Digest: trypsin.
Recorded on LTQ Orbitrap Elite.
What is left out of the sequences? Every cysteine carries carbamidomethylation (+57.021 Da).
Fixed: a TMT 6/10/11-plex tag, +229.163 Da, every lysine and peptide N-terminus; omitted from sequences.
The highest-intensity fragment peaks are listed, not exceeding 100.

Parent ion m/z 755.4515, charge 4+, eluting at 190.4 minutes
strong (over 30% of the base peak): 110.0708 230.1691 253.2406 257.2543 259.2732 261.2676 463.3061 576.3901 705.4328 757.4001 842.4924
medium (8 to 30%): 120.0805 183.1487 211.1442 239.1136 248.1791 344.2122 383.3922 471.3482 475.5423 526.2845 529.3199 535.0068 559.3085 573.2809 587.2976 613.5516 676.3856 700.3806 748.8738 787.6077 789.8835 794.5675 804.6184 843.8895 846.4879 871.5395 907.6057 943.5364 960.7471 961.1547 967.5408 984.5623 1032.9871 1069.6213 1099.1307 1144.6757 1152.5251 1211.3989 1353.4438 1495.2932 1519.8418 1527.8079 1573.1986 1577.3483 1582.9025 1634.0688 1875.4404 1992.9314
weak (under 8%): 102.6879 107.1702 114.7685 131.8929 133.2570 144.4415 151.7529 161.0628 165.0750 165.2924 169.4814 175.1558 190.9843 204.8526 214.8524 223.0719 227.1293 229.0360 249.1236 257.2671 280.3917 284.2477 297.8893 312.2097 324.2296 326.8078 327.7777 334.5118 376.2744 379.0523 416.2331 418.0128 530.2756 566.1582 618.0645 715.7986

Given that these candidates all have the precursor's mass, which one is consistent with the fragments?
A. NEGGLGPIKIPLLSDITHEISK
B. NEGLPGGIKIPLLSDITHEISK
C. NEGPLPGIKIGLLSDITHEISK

A (NEGGLGPIKIPLLSDITHEISK).

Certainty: very high
Interpreted peaks: 110.07 is immonium H, 230.17 is whole tag, 324.23 is internal IPL, 344.21 is b1, 376.27 is y1, 463.31 is y2, 526.28 is internal PLLSD, 530.28 is b3, 576.39 is y3, 587.30 is b4, 700.38 is b5, 705.43 is y4, 757.40 is b6, 842.49 is y5, 943.54 is y6, 967.54 is b8